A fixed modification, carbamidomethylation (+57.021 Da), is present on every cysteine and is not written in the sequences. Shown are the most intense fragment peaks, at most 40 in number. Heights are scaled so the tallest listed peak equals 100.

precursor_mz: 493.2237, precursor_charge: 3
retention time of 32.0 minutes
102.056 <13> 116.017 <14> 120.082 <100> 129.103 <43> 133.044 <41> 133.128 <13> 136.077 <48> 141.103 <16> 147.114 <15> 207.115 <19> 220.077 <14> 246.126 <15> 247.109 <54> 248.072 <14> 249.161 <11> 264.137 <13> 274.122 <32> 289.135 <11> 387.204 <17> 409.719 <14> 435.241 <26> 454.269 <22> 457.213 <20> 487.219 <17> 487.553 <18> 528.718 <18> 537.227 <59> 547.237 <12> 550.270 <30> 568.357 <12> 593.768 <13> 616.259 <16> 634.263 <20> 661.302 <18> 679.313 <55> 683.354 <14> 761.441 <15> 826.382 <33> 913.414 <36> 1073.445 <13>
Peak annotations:
ion	m/z
imm(E)	102.056
imm(F)	120.082
y1-H2O	129.103
imm(C(cam))	133.044
imm(Y)	136.077
y1	147.114
CS-CO internal	220.077
CS internal	248.072
a2	264.137
b2-H2O	274.122
CK internal	289.135
b3-H2O	387.204
y3	435.241
y7^2+	457.213
prec-H2O^3+	487.219
prec-NH3^3+	487.553
y8-NH3^2+	528.718
y8^2+	537.227
b4-H2O	547.237
y4	550.270
y9^2+	593.768
b5-H2O	634.263
y5-H2O	661.302
y5	679.313
y6	826.382
y7	913.414
y8	1073.445
Rank 1: QYICSFEDCKK (confident, 99%)
Mods: only the fixed ones | Elemental formula: C63H96N16O21S2 | Mass error: +7.8 ppm | Bond coverage: 8 of 10 | Observed mass: 1476.649 Da | Order taken from the database: Q1-Y2, C9-K10

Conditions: The sample was taken from Homo sapiens. The peptides come from proteins digested with trypsin. Spectra were acquired by HCD fragmentation.